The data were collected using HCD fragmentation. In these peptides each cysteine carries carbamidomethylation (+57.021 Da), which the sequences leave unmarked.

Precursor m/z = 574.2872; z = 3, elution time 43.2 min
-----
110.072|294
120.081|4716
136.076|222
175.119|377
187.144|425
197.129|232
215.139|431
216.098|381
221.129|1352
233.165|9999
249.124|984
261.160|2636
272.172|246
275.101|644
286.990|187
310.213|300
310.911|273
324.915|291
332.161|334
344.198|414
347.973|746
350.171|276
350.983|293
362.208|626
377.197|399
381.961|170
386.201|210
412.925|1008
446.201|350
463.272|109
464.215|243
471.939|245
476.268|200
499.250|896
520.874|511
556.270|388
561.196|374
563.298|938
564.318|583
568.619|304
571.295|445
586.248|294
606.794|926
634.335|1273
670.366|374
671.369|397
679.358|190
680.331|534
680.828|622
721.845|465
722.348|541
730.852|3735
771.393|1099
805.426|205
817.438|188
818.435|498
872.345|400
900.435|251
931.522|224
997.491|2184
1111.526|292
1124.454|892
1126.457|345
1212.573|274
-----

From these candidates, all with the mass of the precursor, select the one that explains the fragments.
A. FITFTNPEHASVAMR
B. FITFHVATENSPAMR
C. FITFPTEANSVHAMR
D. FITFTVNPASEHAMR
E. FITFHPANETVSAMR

A: FITFTNPEHASVAMR. In terms of matched b and y ions, the counts are 18 for A, 8 for B, 8 for C, 10 for D and 9 for E.

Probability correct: 0.99
Assigned peaks: 233.17 -> a2; 120.08 -> imm(F); 730.85 -> y13++; 261.16 -> b2; 997.49 -> y9; 221.13 -> internal-TF-CO; 634.34 -> y6; 771.39 -> y7; 249.12 -> internal-TF; 563.30 -> y5; 606.79 -> y11++; 499.25 -> y9++; 362.21 -> b3; 680.83 -> y12++ isotope; 722.35 -> y13-H2O++ isotope; 680.33 -> y12++; 721.85 -> y13-H2O++; 215.14 -> internal-IT; 187.14 -> internal-IT-CO; 344.20 -> b3-H2O; 377.20 -> y3; 556.27 -> y10++; 216.10 -> internal-TN; 175.12 -> y1; 332.16 -> internal-TFT-H2O; 568.62 -> precursor-NH3+++; 110.07 -> imm(H); 1111.53 -> y10; 350.17 -> internal-TFT; 1212.57 -> y11; 900.44 -> y8; 464.22 -> internal-TFTN; 197.13 -> internal-IT-H2O; 386.20 -> y7++; 476.27 -> y4